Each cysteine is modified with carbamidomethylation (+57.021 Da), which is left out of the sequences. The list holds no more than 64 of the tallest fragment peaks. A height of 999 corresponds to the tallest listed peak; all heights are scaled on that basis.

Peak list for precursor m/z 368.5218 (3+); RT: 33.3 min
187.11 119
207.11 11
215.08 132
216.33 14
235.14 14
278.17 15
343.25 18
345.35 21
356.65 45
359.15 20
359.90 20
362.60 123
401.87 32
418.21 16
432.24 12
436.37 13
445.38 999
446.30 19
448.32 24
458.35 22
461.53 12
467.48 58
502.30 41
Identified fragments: 345.35 [y5++], 401.87 [y6++ +L], 445.38 [y7++ +S], 215.08 [b2 +DV], 187.11 [a2], 362.60 [parent-H2O+++]
Candidate: DVSLKEPCR
Assignment confidence: 0.95
Mods: only the fixed ones | Mass error: -0.5 ppm | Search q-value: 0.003 | Precursor neutral mass: 1102.544 Da

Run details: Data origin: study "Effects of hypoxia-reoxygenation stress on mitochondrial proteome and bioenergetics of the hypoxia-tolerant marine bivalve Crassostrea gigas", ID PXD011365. Species sampled: Magallana gigas. Recorded for this sample: material: gill mitochondria; extract: phosphoprotein-enriched mitochondrial proteins. The protease used was trypsin. Fragmentation method: CID. Fragment masses are of low resolution, good to about 0.5 m/z.